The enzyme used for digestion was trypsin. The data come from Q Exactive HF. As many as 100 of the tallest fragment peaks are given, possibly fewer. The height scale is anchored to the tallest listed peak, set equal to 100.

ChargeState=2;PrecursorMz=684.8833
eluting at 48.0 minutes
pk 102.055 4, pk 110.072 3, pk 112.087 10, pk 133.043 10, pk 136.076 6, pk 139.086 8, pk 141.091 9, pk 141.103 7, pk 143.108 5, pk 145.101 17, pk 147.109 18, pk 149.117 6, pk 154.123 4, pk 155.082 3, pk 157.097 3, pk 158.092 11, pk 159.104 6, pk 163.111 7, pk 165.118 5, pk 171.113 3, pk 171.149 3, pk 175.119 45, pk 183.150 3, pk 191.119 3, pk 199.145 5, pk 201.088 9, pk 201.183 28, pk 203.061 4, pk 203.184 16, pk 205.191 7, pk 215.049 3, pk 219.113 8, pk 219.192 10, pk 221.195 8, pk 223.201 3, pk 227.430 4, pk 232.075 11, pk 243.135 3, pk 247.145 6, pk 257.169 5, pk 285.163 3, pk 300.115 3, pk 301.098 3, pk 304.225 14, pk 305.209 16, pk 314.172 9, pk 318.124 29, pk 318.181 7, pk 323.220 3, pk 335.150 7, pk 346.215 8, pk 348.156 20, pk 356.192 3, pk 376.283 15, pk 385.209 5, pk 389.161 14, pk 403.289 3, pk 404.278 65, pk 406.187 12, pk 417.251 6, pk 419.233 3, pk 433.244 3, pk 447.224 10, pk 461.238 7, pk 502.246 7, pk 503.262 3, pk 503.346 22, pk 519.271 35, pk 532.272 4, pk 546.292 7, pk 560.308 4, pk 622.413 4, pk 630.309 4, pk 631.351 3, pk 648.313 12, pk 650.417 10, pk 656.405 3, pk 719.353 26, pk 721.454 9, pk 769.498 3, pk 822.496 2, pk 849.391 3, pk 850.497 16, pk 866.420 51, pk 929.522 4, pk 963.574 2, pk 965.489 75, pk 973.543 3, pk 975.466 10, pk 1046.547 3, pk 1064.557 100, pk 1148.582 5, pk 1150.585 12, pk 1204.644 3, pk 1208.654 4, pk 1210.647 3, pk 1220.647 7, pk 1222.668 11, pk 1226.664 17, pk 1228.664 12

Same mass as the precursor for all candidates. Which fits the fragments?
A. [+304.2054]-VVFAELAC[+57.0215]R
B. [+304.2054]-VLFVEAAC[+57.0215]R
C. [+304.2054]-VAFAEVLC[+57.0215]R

A - [+304.2054]-VVFAELAC[+57.0215]R.

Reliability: 0.99
Annotation: 175.119 is y1 +R, 335.150 is y2 +C[+57.0215], 406.187 is y3 +A, 519.271 is y4 +L, 648.313 is y5 +E, 719.353 is y6 +A, 866.420 is y7 +F, 965.489 is y8 +V, 404.278 is b1 +[+304.2054]-V, 503.346 is b2 +V, 650.417 is b3 +F, 721.454 is b4 +A, 850.497 is b5 +E, 963.574 is b6 +L, 158.092 is y1-NH3, 318.124 is y2-NH3, 389.161 is y3-NH3, 502.246 is y4-NH3, 630.309 is y5-H2O, 849.391 is y7-NH3, 376.283 is a1, 191.119 is int FA-CO, 201.088 is int AE, 219.113 is int FA, 232.075 is int AC[+57.0215], 243.135 is int EL, 247.145 is int VF, 314.172 is int AEL, 318.181 is int VFA, 348.156 is int FAE, 385.209 is int AELA, 447.224 is int VFAE, 461.238 is int FAEL, 102.055 is immonium E, 112.087 is immonium R-NH3, 133.043 is immonium C(cam)